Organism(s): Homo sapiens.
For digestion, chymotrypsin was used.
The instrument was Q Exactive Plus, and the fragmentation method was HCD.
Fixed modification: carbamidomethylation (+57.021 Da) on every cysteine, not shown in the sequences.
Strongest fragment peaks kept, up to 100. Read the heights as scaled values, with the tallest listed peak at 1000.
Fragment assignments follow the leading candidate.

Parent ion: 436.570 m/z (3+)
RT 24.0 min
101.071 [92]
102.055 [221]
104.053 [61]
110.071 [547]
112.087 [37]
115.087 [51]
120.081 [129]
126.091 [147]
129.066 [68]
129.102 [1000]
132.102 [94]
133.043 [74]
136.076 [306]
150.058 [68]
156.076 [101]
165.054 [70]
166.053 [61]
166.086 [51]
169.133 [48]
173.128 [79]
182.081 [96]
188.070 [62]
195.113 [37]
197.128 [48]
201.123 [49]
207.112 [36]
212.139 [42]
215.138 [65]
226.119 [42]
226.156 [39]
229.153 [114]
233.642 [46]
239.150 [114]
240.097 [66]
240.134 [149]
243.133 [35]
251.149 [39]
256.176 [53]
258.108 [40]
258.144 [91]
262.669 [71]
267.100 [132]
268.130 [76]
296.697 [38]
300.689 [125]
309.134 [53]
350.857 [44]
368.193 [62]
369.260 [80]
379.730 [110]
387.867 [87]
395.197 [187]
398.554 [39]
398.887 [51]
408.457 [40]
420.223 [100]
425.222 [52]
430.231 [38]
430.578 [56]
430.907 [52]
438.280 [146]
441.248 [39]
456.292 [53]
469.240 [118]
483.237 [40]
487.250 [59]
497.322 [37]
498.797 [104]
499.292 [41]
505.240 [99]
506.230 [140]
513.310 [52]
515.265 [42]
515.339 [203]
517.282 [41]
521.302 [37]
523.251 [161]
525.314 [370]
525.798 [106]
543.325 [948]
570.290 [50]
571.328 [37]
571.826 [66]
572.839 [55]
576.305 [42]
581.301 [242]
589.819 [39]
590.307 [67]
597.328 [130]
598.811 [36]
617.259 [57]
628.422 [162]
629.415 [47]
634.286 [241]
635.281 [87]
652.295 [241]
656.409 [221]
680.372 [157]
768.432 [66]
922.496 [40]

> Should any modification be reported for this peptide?
Yes. To report: oxidation on M11.

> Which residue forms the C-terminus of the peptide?
M = methionine.

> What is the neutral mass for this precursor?
The expression (m/z − 1.00728) × 3 evaluates to 1306.688 Da.

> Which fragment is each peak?
y1+ +M(ox) 166.053 | y2+ +T 267.100 | y3+ +K 395.197 | y4+ +Q 523.251 | y5+ +E 652.295 | y10++ 576.305 | b2+ +RV 256.176 | b3+ +I 369.260 | b4+ +S 456.292 | b5+ +S 543.325 | b6+ +I 656.409 | b9++ +EQK 521.302 | b10++ +T 571.826 | y4-H2O+ 505.240 | y4-NH3+ 506.230 | y5-H2O+ 634.286 | b2-NH3+ 239.150 | b2-NH3++ 120.081 | b4-H2O+ 438.280 | b5-H2O+ 525.314 | b7-NH3+ 768.432 | int(EQKT) 487.250 | Q immonium 101.071 | E immonium 102.055 | M immonium 104.053 | R-NH3 immonium 112.087

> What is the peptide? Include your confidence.
RVISSIEQKTM(ox) (prob. 0.99)

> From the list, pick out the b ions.
b2, b3, b4, b5, b6, b9 and b10.